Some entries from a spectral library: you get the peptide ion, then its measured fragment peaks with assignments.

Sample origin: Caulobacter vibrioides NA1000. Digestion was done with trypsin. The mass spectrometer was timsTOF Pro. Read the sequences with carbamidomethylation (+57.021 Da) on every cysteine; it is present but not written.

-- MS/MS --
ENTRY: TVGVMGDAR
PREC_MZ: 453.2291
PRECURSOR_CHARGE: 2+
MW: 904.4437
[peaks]
804.404;36(y8) 705.333;999(y7) 705.312;20 688.301;38(y7-NH3) 664.306;13 663.332;11
648.311;72(y6) 549.245;307(y5) 532.212;43(y5-NH3) 460.182;11 432.155;13 418.202;92(y4)
401.176;39(y4-NH3) 375.136;11(MGDA internal) 357.217;21(b4) 347.131;10 344.154;18(y3-NH3) 304.100;26
304.092;26 288.134;12 258.144;41(b3) 246.156;148(y2)
ID confidence: 99%

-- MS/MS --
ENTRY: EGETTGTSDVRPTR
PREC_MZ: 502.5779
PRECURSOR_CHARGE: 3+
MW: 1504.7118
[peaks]
1450.708;38 1376.682;96(y13) 1319.649;66(y12) 1301.651;29(y12-H2O) 1191.617;122 1154.590;69
1153.584;32 1089.568;346(y10) 1071.556;22(y10-H2O) 1004.528;471 988.518;490(y9) 986.518;111
970.510;48(y9-H2O) 931.494;55(y8) 889.504;27 881.465;22 875.446;32 867.366;26
830.447;22(y7) 788.451;707 770.443;32 675.367;999 660.359;37 657.355;55
642.348;23 642.277;22 640.337;28 639.352;25 628.390;161(y5) 611.360;45(y5-NH3)
604.329;411 595.808;128(y11++) 586.806;27(y11-H2O++) 586.316;97 574.304;19 568.298;24
548.268;21 529.268;31 514.252;46 512.291;31(y4-NH3) 484.758;35 482.186;28
475.288;152 458.223;22 457.276;76 450.239;22 446.254;24 443.217;30
440.219;20 417.157;23(b4) 401.169;97 373.221;64(y3) 363.131;33 346.247;66
330.167;35 330.129;69 329.180;23 312.155;117 312.120;19 298.101;35(b3-H2O)
284.157;35 275.207;24 270.106;20 217.081;55
ID confidence: 99%

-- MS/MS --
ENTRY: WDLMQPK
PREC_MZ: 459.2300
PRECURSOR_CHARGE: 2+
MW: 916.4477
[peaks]
906.534;99 900.428;511 770.349;110 732.259;130 731.380;563 731.371;690(y6)
685.377;136 683.375;326 683.331;117 667.345;324 647.292;95 629.281;229
616.349;440(y5) 600.340;108 568.354;181 563.214;112 527.269;134 503.265;811(y4)
488.208;222 483.258;104 470.243;99(LMQP internal) 469.234;110 453.193;93 440.237;95
438.234;170 430.700;127 429.711;136 428.206;136 427.217;179 411.130;155
385.153;123 377.180;95 373.948;108 373.204;149 372.223;770(y3) 369.107;121
360.156;438(DLM internal) 355.205;341 353.191;93 348.670;104 342.180;162 341.118;106
329.180;162 327.203;95 325.184;123 320.679;222 317.751;119 310.172;252
308.162;117 302.109;246(b2) 294.144;117 288.100;183 287.085;138 285.086;306
261.110;114 260.108;104 258.044;166 257.091;242 254.091;132 244.166;999(y2)
233.094;104 227.151;132 226.157;136 217.135;201
ID confidence: 99%

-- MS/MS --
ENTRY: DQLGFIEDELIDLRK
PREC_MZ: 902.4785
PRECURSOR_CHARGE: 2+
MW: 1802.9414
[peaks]
1803.948;999(parent) 1447.811;37 1447.725;13 1390.761;32(y11) 1374.732;14 1274.618;11
1258.555;11 1243.689;26(y10) 1130.605;33(y9) 1130.593;34 1001.558;16(y8) 985.510;13
918.411;14(b8) 893.966;53(parent-NH3++) 886.546;34(y7) 885.454;13 873.456;11 852.383;17
844.969;27(y14++) 835.953;16(y14-H2O++) 826.352;13 787.373;17 782.435;19 780.943;39(y13++)
775.399;16 757.496;47(y6) 724.391;15(y12++) 695.886;18(y11++) 691.286;14 674.358;35(b6)
674.338;43 646.359;20(a6) 644.419;30(y5) 622.348;12(y10++) 603.358;19 600.293;12
563.255;13 561.265;44(b5) 560.305;15 545.237;19 544.243;11(b5-NH3) 534.332;10
533.273;50(a5) 531.330;57(y4) 523.480;12 498.230;12 482.242;16 459.227;14
418.298;14 416.295;99(y3) 416.196;13 414.204;21(b4) 340.150;11(b3-NH3) 339.164;20(b3-H2O)
334.140;17 330.485;14 329.111;11 327.157;13 314.156;13 311.171;14
274.161;17 244.093;24(b2) 227.065;27(b2-NH3) 216.100;20(a2)
ID confidence: 99%